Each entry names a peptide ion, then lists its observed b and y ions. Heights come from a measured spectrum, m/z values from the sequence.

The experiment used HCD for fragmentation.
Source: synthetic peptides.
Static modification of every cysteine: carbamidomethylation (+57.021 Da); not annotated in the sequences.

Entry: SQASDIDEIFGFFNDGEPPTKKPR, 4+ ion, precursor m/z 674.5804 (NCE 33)
175.119 <8> y1, 216.098 <6> b2, 272.172 <20> y2,
287.135 <8> b3, 363.735 <5> y6 2+, 400.267 <12> y3,
412.261 <63> y7 2+, 462.577 <2> y12 3+, 489.194 <10> b5,
505.293 <19> y9 2+, 511.600 <3> y13 3+, 528.362 <2> y4,
562.807 <23> y10 2+, 579.630 <3> y15 3+, 602.278 <9> b6,
619.828 <51> y11 2+, 629.409 <3> y5, 693.362 <62> y12 2+,
717.305 <8> b7, 726.462 <8> y6, 766.896 <25> y13 2+,
795.407 <100> y14 2+, 823.515 <72> y7, 846.348 <31> b8,
868.941 <63> y15 2+, 925.483 <6> y16 2+, 952.557 <3> y8,
959.432 <14> b9, 990.005 <4> y17 2+, 1009.579 <12> y9,
1047.518 <7> y18 2+, 1124.606 <3> y10, 1163.521 <5> b11,
1238.649 <4> y11

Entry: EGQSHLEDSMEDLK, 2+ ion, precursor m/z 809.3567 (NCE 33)
147.113 <66> y1, 187.071 <2> b2, 260.197 <100> y2,
315.130 <11> b3, 375.224 <27> y3, 402.162 <3> b4,
492.207 <3> b9 2+, 504.266 <13> y4, 539.221 <33> b5,
608.779 <28> y10 2+, 622.248 <2> b11 2+, 635.307 <11> y5,
652.295 <49> y11 2+, 652.305 <49> b6, 679.762 <6> b12 2+,
716.325 <3> y12 2+, 722.339 <30> y6, 744.835 <18> y13 2+,
781.348 <18> b7, 837.366 <23> y7, 896.374 <17> b8,
966.408 <50> y8, 983.406 <15> b9, 1079.493 <50> y9,
1114.447 <8> b10, 1216.551 <19> y10, 1243.490 <8> b11,
1303.583 <15> y11, 1358.516 <37> b12, 1471.601 <6> b13

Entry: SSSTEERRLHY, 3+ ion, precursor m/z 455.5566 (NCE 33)
175.071 <10> b2, 182.081 <8> y1, 319.140 <5> y2,
372.717 <10> y5 2+, 432.224 <2> y3, 437.238 <14> y6 2+,
467.223 <1> b8 2+, 501.759 <4> y7 2+, 552.283 <20> y8 2+,
592.294 <3> b10 2+, 595.799 <100> y9 2+, 639.315 <72> y10 2+

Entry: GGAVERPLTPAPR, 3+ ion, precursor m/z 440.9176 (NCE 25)
115.050 <6> b2, 175.119 <1> y1, 186.087 <21> b3,
220.634 <29> y4 2+, 271.158 <3> y5 2+, 272.172 <5> y2,
285.156 <5> b4, 285.653 <1> b6 2+, 334.180 <1> b7 2+,
343.209 <3> y3, 376.227 <1> y7 2+, 390.722 <3> b8 2+,
414.198 <1> b5, 440.262 <68> y4, 454.277 <13> y8 2+,
489.772 <1> b10 2+, 518.799 <100> y9 2+, 541.309 <5> y5,
568.333 <81> y10 2+, 570.299 <3> b6, 603.851 <24> y11 2+,
632.362 <1> y12 2+, 654.393 <1> y6, 751.446 <3> y7,
780.436 <4> b8, 881.484 <4> b9

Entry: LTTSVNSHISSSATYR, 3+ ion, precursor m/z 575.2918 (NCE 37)
175.119 <13> y1, 215.139 <19> b2, 338.182 <5> y2,
439.230 <6> y3, 510.267 <5> y4, 511.257 <18> y9 2+,
554.773 <7> y10 2+, 597.299 <11> y5, 611.794 <10> y11 2+,
661.328 <8> y12 2+, 684.331 <20> y6, 704.844 <12> y13 2+,
755.368 <14> y14 2+, 771.363 <100> y7, 805.892 <7> y15 2+,
840.421 <3> b8, 884.447 <63> y8, 1021.506 <23> y9,
1108.538 <12> y10, 1222.581 <18> y11, 1321.650 <2> y12

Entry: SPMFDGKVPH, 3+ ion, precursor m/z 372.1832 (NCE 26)
156.077 <100> y1, 185.092 <7> b2, 253.130 <21> y2,
269.161 <52> y5 2+, 326.674 <5> y6 2+, 352.198 <15> y3,
400.208 <22> y7 2+, 465.729 <40> y8 2+, 480.293 <4> y4,
514.255 <17> y9 2+, 537.314 <6> y5, 578.228 <5> b5,
652.341 <14> y6, 799.410 <10> y7

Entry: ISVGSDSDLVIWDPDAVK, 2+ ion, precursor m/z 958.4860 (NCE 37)
147.113 <7> y1, 201.123 <13> b2, 246.181 <6> y2,
317.218 <13> y3, 357.213 <1> b4, 432.245 <3> y4,
529.298 <100> y5, 559.272 <1> b6, 644.325 <16> y6,
646.304 <3> b7, 761.331 <4> b8, 830.404 <18> y7,
874.415 <1> b9, 943.488 <19> y8, 973.484 <1> b10,
1042.557 <8> y9, 1155.641 <4> y10, 1270.668 <1> y11,
1357.700 <2> y12, 1472.727 <1> y13, 1559.759 <1> y14,
1616.780 <2> y15